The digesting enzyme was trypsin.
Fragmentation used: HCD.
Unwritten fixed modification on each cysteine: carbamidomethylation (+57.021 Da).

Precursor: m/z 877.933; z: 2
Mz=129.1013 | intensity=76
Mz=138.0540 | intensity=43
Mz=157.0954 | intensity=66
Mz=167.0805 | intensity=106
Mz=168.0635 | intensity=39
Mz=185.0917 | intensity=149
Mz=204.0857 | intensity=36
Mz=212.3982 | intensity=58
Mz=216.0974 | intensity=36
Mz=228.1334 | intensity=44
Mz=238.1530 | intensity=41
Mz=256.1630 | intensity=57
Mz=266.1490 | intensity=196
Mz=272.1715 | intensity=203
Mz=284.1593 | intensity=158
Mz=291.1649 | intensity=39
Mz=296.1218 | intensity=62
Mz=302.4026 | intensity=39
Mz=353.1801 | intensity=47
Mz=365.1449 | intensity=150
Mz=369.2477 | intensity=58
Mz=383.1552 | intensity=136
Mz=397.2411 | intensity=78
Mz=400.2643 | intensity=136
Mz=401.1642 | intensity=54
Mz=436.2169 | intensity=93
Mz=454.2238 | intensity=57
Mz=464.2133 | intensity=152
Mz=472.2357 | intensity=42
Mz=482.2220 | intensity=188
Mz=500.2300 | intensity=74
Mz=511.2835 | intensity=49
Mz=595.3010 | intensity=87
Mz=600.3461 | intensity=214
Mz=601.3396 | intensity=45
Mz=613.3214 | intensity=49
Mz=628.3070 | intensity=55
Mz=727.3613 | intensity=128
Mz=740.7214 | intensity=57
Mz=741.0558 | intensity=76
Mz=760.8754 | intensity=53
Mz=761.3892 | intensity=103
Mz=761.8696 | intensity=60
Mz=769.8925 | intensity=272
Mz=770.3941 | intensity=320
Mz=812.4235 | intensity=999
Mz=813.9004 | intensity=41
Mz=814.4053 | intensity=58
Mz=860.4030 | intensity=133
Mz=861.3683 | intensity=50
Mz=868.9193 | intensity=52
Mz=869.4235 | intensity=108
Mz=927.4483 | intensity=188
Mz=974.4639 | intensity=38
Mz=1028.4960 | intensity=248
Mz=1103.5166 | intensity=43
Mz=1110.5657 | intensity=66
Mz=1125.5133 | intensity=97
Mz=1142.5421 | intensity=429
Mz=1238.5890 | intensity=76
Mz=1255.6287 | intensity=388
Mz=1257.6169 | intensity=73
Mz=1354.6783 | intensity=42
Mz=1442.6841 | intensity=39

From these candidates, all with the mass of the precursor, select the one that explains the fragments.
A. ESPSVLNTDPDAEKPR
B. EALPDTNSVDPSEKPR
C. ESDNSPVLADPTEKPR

Option A. b and y ions matched: 15 for A, 3 for B and 4 for C.

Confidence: 99%
Peak annotations:
157.0954	int SP-CO
167.0805	int SP-H2O
185.0917	int SP
216.0974	int NT
228.1334	int LN
266.1490	int PSV-H2O
272.1715	y2
284.1593	int PSV
296.1218	b3-H2O
383.1552	b4-H2O
397.2411	int PSVL
400.2643	y3
401.1642	b4
472.2357	a5
482.2220	b5-H2O
500.2300	b5
511.2835	int PSVLN
595.3010	b6-H2O
600.3461	y5
601.3396	y5 M+1
613.3214	b6
628.3070	y11²⁺
727.3613	b7
760.8754	y14-H2O²⁺
761.3892	y14-NH3²⁺
769.8925	y14²⁺
770.3941	y14²⁺ M+1
812.4235	y7
868.9193	precursor-H2O²⁺
869.4235	precursor-NH3²⁺
927.4483	y8
1028.4960	y9
1125.5133	y10-NH3
1142.5421	y10
1238.5890	y11-NH3
1255.6287	y11
1354.6783	y12